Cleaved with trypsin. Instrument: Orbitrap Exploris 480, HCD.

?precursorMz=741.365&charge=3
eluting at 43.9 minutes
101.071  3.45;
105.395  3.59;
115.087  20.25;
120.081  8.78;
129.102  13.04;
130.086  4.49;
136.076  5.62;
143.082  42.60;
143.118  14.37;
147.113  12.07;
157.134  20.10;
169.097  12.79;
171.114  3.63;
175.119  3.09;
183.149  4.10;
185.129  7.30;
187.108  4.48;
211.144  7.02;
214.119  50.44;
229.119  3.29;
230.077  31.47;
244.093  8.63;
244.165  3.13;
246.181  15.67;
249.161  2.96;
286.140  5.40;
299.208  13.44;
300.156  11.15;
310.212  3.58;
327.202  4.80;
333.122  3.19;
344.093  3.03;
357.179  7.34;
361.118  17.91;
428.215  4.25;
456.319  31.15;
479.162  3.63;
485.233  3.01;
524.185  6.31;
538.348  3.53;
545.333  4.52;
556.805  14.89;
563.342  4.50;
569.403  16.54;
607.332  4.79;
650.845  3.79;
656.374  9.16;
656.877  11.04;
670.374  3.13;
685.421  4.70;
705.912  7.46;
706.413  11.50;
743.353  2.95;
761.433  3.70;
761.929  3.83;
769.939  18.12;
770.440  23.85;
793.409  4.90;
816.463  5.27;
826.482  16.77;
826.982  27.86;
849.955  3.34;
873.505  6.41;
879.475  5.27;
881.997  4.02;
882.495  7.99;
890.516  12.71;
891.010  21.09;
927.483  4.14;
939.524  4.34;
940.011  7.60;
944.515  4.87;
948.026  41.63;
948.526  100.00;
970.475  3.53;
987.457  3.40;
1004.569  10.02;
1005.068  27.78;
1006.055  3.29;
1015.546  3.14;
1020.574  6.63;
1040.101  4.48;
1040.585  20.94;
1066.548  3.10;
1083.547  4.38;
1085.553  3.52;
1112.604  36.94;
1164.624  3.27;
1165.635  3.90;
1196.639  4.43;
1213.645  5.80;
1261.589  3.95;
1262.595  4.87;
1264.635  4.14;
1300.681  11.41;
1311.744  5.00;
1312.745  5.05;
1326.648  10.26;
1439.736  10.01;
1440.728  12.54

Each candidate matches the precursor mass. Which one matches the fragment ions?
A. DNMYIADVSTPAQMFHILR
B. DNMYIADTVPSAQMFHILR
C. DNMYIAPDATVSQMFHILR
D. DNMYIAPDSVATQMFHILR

DNMYIADVSTPAQMFHILR, listed as A. Matched fragment ions of the b and y series: 17 for A, 11 for B, 10 for C and 10 for D.

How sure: high, 99%
Fragment matches: imm(Q) = 101.071, imm(F) = 120.081, imm(Y) = 136.076, y1 = 175.119, b2 = 230.077, a3 = 333.122, b3-17 = 344.093, b3 = 361.118, b4 = 524.185, y4 = 538.348, y9^2 = 556.805, y10^2 = 607.332, y11^2 = 650.845, y5 = 685.421, y14^2 = 793.409, y6 = 816.463, y15^2 = 849.955, y7-17 = 927.483, y7 = 944.515, y8 = 1015.546, y9 = 1112.604, y10-17 = 1196.639, y10 = 1213.645, y11 = 1300.681
Likely interfering peptide: AAAIDQLQVWADRVDIPIVK (3+, m/z 741.08): b2 = 143.082, y1 = 147.113, b3 = 214.119, y2 = 246.181, b4 = 327.202, y4 = 456.319, y5 = 569.403, y11 = 1311.744